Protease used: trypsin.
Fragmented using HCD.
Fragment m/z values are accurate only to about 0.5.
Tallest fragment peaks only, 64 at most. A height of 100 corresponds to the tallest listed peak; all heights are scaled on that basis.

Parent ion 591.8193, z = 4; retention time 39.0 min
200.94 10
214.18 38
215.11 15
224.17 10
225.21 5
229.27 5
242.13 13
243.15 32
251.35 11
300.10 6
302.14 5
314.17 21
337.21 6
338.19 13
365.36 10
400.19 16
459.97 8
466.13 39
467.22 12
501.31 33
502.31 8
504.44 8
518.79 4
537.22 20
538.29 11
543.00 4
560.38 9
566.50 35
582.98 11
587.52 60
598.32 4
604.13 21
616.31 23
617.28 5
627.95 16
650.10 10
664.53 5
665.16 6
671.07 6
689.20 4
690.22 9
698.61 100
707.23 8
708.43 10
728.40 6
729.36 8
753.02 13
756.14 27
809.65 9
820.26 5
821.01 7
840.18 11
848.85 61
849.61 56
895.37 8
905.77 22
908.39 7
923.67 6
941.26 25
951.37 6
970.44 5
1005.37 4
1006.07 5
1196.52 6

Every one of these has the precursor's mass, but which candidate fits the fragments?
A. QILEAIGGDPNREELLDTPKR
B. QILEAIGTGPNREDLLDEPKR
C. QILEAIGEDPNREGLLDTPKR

C.

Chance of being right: 99%
Fragment assignments:
400.19  y3+
200.94  y3++
501.31  y4+
251.35  y4++
616.31  y5+
729.36  y6+
365.36  y6++
650.10  y11++
698.61  y12++
466.13  y12+++
756.14  y13++
504.44  y13+++
820.26  y14++
848.85  y15++
566.50  y15+++
905.77  y16++
604.13  y16+++
941.26  y17++
627.95  y17+++
1005.37  y18++
242.13  b2+
224.17  b2-H2O+
337.21  b3-H2O+
338.19  b3-NH3+
537.22  b5-H2O+
951.37  b9-H2O+
753.02  b14-H2O++
809.65  b15-H2O++
923.67  b17-H2O++
214.18  a2+
708.43  b7-NH3+ or y19+++
587.52  p-H2O++++
502.31  y4+ isotope
617.28  y5+ isotope